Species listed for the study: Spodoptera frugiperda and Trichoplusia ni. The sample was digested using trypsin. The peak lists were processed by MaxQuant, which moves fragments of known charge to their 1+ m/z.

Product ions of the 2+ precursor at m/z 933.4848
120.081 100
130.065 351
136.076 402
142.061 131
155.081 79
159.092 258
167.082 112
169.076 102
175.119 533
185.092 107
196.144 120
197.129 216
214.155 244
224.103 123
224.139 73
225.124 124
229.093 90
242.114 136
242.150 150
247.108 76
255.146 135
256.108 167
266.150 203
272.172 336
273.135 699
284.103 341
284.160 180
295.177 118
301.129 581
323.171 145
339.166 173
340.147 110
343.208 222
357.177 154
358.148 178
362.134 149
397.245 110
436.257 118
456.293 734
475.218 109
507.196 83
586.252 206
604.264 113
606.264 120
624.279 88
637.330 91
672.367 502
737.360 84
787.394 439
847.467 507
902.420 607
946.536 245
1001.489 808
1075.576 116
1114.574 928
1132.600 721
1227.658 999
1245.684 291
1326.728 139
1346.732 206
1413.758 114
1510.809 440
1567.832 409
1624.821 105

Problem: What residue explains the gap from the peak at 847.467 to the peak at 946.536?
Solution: The spacing of 99.069 matches valine (V), whose residue mass is 99.068.

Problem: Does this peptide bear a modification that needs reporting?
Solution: No, there is none to report.

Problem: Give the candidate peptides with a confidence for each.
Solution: QLDYTIGEVPITFVDR
Estimated probability: 99%

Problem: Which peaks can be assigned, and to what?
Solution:
ion	m/z
y1	175.119
y5	637.330
y7	847.467
y8	946.536
y9	1075.576
y10	1132.600
y11	1245.684
y12	1346.732
y14	1624.821
b2	242.150
b3	357.177
b2-H2O	224.139
b2-NH3	225.124
b3-H2O	339.166
b3-NH3	340.147
b5-NH3	604.264
b8-H2O	902.420
b9-H2O	1001.489
a2	214.155
VP internal	197.129
immonium F	120.081
immonium Y	136.076

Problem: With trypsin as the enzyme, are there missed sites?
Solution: The peptide contains none.

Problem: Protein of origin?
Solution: Dolichol-phosphate mannosyltransferase subunit 1 (LOC118277127, A0A2H1V4Q7, Spodoptera frugiperda), residues 208 to 223; number of other genes with the same peptide: 1.